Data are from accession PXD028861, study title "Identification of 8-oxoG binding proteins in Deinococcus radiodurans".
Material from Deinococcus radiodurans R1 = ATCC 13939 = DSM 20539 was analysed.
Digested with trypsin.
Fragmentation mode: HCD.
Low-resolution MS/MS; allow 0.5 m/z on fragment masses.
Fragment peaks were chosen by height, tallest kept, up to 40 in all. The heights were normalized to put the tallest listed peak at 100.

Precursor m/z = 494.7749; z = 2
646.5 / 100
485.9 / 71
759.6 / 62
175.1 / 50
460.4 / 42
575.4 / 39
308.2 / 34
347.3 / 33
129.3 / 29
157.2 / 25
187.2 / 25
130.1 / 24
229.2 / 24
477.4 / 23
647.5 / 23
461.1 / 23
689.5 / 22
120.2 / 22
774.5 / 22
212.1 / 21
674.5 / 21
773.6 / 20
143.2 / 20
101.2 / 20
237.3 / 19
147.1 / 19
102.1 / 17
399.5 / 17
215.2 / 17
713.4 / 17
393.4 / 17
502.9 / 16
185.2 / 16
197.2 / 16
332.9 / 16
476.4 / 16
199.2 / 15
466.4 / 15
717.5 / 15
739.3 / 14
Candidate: QTLADLTAR (99%)
Calculated mass: 987.5349 Da | Error: +0.3 ppm | Matched intensity: 48% | Bonds covered: 6 of 8 | Observed mass: 987.535 Da | Order not fixed by the main ion series: Q1-T2, T7-A8
Interpreted peaks: 101.2 (a1), 157.2 (y1-H2O), 175.1 (y1), 212.1 (b2-H2O), 229.2 (y2-NH3), 347.3 (y3), 460.4 (y4), 485.9 (parent-H2O 2+), 575.4 (y5), 646.5 (y6), 647.5 (y6 isotope), 759.6 (y7)